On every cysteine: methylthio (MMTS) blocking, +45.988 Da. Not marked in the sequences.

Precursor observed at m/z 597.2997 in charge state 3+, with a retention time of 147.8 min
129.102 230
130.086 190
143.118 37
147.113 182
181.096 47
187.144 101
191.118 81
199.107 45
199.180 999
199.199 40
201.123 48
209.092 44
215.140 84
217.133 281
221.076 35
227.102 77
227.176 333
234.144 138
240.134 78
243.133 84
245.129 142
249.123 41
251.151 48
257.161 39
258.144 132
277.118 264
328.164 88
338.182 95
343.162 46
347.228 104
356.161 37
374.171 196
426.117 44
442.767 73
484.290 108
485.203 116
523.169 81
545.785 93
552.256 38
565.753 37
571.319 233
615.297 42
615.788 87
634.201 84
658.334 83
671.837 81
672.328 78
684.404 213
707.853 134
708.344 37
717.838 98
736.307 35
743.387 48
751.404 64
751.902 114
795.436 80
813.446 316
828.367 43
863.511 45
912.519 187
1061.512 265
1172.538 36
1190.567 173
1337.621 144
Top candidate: IIEPFECVEISHISK
Confidence: 99%
Modifications: only the fixed ones
Monoisotopic mass: 1788.8790 Da
Error: -1.0 ppm
Intensity explained: 71%
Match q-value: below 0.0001
Taxon: Saccharomyces cerevisiae
Order taken from the database: F5-E6
Fragment ions:
y1-18	129.10
y1-17	130.09
y1	147.11
int(EP-28)	199.11
a2	199.18
int(IS)	201.12
int(EP-18)	209.09
int(IE-28)	215.14
int(PF-28)	217.13
int(EP)	227.10
b2	227.18
y2	234.14
int(IE)	243.13
int(PF)	245.13
int(FE-28)	249.12
int(HI)	251.15
int(FE)	277.12
int(ISH)	338.18
y3	347.23
int(EPF-18)	356.16
int(EPF)	374.17
int(FEC)	426.12
y4	484.29
int(PFEC)	523.17
y5	571.32
y6	684.40
y12(2+)	717.84
y7-18	795.44
y7	813.45
y8	912.52
y9	1061.51
y10-18	1172.54
y11	1337.62

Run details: The origin of the sample is Saccharomyces cerevisiae. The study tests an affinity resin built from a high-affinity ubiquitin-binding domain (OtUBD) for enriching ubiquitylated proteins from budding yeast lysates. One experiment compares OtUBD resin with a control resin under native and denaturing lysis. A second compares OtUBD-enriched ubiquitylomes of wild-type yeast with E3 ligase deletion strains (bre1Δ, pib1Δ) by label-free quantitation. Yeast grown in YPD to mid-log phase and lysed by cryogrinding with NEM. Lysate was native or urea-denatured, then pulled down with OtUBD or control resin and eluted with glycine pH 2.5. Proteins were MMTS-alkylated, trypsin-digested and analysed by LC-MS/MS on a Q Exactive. Experimental condition: material: whole cell lysate, affinity pulldown eluate; medium: YPD; time: mid-exponential phase. The proteins were cleaved with trypsin. Mass spectrometer used: Q Exactive.